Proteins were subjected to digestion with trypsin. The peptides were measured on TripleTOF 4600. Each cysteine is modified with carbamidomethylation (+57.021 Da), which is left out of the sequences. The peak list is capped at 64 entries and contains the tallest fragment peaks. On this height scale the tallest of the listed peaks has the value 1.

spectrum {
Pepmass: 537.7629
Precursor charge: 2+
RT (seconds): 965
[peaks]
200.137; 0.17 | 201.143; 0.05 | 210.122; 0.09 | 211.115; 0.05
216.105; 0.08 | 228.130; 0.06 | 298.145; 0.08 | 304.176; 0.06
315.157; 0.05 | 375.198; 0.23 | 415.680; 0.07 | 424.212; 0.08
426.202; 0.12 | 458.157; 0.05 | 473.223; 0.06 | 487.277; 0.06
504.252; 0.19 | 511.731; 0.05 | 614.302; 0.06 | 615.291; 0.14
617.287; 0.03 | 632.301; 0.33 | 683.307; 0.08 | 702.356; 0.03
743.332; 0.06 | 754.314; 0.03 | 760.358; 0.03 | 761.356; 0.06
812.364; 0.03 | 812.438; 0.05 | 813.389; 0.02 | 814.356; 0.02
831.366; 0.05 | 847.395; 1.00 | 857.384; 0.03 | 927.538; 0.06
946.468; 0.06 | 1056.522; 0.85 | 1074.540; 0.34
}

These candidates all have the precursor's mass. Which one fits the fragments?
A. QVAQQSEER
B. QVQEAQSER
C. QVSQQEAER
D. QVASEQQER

QVSQQEAER (C).

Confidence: 99%
Assigned peaks:
200.137: a2
210.122: b2-H2O
228.130: b2
298.145: b3-NH3
375.198: y3
415.680: y7-NH3²⁺
426.202: b4-NH3
632.301: y5
683.307: b6-NH3
743.332: y6-NH3
760.358: y6
847.395: y7
946.468: y8